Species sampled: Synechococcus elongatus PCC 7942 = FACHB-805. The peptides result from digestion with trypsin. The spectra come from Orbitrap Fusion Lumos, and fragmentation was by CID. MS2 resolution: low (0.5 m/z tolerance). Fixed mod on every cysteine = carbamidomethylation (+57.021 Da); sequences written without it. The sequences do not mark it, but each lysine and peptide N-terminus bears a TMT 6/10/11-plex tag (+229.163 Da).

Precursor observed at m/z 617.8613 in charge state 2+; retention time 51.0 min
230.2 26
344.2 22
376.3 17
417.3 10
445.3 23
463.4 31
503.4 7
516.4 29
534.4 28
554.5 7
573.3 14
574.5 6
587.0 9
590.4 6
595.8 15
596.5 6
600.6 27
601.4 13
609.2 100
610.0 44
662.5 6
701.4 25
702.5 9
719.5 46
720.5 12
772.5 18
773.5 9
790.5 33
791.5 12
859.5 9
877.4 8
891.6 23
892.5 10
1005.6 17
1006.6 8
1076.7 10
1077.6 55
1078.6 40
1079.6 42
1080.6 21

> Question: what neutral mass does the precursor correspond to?
The neutral mass is 1233.708 Da, from (m/z − 1.00728) × 2.

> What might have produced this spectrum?
#1 NTAGQASK (0.99)

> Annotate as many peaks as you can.
parent-H2O^2+ 609.2; y5 719.5; y6 790.5; y2 463.4; b3 516.4; y3 534.4; b5 701.4; y7 891.6; b2 445.3; b1 344.2; b6 772.5; y1 376.3; b4 573.3; y5 isotope 720.5; y6 isotope 791.5; y7 isotope 892.5; a2 417.3; b7 859.5; b4 isotope 574.5; y4 662.5

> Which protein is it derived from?
Fructose-1,6-bisphosphate aldolase (cbbA, Q8VW88), residues 324 to 331.

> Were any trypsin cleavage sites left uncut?
There are none.